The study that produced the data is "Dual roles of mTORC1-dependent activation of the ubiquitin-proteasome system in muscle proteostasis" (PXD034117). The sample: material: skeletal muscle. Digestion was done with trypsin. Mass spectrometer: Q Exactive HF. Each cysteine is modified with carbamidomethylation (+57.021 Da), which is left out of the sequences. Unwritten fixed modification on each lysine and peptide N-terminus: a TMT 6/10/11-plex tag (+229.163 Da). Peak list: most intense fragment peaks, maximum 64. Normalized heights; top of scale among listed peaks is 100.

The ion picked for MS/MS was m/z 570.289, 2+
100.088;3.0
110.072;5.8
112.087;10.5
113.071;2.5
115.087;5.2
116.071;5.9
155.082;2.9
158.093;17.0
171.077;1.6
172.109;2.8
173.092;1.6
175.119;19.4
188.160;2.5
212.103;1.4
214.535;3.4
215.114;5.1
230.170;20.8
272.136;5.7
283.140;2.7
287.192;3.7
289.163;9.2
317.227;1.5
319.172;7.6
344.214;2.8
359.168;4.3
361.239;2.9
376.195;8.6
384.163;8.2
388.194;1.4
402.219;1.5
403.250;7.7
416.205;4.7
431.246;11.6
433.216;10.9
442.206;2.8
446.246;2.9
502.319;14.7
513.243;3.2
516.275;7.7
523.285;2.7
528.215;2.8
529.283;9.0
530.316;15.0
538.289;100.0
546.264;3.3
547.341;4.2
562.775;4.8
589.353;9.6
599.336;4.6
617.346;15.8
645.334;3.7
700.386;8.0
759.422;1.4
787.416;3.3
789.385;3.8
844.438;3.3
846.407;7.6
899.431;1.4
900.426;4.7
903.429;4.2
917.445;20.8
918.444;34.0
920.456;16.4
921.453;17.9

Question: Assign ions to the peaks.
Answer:
- Imm-R-NH3, 112.087
- y1-NH3, 158.093
- y1, 175.119
- y2-NH3, 215.114
- cleaved tag, 230.170
- y3-NH3, 272.136
- b1, 287.192
- y3, 289.163
- b2, 344.214
- y4-NH3, 359.168
- y4, 376.195
- a3, 403.250
- b3, 431.246
- a4, 502.319
- b4, 530.316
- p-CH4SO 2+, 538.289
- y6-CH4SO, 546.264
- a5, 589.353
- b5-H2O, 599.336
- b5, 617.346
- y7-CH4SO, 645.334
- b6-CH4SO, 700.386
- b7-CH4SO, 787.416
- y9-CH4SO, 789.385
- b8-CH4SO, 844.438

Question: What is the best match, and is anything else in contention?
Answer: GGSVSM[Oxidation]SGGR 0.99

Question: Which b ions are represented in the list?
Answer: b1, b2, b3, b4 and b5.

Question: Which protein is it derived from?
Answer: E3 ubiquitin-protein ligase TRIM63 (Trim63, Q38HM4), residues 63 to 72.

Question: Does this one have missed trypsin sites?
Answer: It has none.